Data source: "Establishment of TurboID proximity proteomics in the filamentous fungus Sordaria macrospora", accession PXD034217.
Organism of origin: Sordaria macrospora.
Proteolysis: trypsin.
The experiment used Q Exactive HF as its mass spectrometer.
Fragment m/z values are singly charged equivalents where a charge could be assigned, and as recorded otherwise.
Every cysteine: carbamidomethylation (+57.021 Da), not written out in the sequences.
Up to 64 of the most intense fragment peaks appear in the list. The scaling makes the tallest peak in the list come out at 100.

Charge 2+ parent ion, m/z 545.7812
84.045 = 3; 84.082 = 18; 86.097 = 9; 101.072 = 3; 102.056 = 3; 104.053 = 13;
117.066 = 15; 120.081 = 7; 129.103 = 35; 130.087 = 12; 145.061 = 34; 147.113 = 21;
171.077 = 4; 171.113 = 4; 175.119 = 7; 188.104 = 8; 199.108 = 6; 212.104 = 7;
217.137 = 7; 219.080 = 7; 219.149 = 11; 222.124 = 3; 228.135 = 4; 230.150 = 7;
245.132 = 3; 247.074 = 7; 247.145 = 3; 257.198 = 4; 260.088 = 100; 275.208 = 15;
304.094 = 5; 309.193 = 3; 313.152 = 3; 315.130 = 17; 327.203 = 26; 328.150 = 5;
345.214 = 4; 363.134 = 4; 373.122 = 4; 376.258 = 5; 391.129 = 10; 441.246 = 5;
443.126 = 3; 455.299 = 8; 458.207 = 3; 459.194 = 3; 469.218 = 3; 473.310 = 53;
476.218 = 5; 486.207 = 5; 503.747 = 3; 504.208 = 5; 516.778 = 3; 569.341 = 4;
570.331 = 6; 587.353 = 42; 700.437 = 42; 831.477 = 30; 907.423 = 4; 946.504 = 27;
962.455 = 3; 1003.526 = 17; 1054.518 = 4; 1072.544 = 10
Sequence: SGDMLNPTKK
Estimated confidence: 0.99
Mods: none
Calculated monoisotopic mass: 1089.5488 Da
Mass error: -0.9 ppm
Share of listed intensity explained: 84%
Bonds covered: 9 of 9
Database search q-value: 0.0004
Source protein: Pyruvate carboxylase (SMACR_05967, A0A8S8ZUM7)
Position in protein: 680-689
Organism: Sordaria macrospora
Termini: one end was not made by the enzyme
Stretches of unproven order: none
Matched peaks: imm K-NH3 (84.082), imm L/I (86.097), imm M (104.053), a2 (117.066), y1-H2O (129.103), y1-NH3 (130.087), b2 (145.061), y1 (147.113), internal-PT-CO (171.113), internal-PT (199.108), internal-NP (212.104), internal-ML-CO (217.137), internal-DM-CO (219.080), internal-LN (228.135), internal-TK (230.150), internal-ML (245.132), internal-DM (247.074), y2-H2O (257.198), b3 (260.088), y2 (275.208), internal-PTK-H2O (309.193), internal-NPT (313.152), internal-PTK (327.203), a4 (363.134), b4-H2O (373.122), y3 (376.258), b4 (391.129), internal-NPTK (441.246), y4-H2O (455.299), y4 (473.310), a5 (476.218), b5-H2O (486.207), b5 (504.208), y5-H2O (569.341), y5-NH3 (570.331), y5 (587.353), y6 (700.437), y7 (831.477), y8 (946.504), y9 (1003.526)